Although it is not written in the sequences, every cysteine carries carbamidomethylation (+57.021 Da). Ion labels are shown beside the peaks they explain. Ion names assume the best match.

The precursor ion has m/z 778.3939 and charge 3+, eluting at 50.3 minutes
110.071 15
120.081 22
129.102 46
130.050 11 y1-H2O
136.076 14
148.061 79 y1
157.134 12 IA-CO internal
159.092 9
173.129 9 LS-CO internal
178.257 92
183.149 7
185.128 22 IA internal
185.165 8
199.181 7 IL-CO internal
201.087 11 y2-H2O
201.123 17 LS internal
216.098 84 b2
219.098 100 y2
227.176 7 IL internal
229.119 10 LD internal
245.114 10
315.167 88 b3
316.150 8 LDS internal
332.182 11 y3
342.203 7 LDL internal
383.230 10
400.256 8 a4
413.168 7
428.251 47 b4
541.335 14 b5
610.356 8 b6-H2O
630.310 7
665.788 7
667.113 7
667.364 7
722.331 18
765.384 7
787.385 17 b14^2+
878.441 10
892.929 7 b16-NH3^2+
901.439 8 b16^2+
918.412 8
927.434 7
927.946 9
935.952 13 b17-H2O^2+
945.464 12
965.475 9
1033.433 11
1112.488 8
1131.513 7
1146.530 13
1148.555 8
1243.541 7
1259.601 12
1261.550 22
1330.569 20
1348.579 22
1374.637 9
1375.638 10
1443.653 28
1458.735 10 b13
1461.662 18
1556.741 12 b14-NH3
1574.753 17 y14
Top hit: TNVILSMDNSRNLDLDSIIAE (low); or TNVILSMDNNRSLDLDSIIAE (low)
Neutral mass: 2332.160 Da

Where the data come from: The biological material was derived from Homo sapiens. Sample conditions: material: cell lysate affinity pull-down; extract: anti-HA pull-down. The proteins had been digested by Glu-C. The measurements used Orbitrap Fusion Lumos as the mass spectrometer and HCD for fragmentation.